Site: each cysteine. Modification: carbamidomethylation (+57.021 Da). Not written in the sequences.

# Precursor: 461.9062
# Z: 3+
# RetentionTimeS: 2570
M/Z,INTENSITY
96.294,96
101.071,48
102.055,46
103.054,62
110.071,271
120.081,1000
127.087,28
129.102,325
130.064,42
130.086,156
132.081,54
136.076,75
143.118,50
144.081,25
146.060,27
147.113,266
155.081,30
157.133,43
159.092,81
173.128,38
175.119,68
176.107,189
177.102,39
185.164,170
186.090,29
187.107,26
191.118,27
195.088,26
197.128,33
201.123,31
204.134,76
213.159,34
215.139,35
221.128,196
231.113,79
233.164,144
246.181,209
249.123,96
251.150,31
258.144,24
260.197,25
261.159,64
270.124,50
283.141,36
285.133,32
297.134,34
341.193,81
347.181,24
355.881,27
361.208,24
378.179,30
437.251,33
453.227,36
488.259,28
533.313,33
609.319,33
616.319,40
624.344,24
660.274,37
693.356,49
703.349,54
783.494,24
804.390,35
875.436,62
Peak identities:
147.113	y1 +K
204.134	y2 +G
341.193	y3 +H
488.259	y4 +F
616.319	y6 +GA
703.349	y7 +S
875.436	y9 +AT
249.123	b2 +FT
129.102	y1-H2O
130.086	y1-NH3
187.107	y2-NH3
231.113	b2-H2O
378.179	b3-H2O
221.128	a2
195.088	internal HG
233.164	internal FI-CO
261.159	internal FI
285.133	internal FH
110.071	immonium H
120.081	immonium F
Putative peptide: FTFIATSGAFHGK
Match confidence: very high, 99%
Not ruled out: nothing close
Mods: none; Formula: C66H94N16O17; Calculated monoisotopic mass: 1382.6983 Da; Cleavages seen: 8 of 12; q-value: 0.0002; Taxon: Escherichia coli; Neutral mass: 1382.697 Da; Residues whose order the peaks leave open: F1-T2, F3-I4, A5-T6, G8-A9

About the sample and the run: The sample was obtained from Escherichia coli. The peptides come from proteins digested with trypsin. Acquired on Q Exactive with HCD.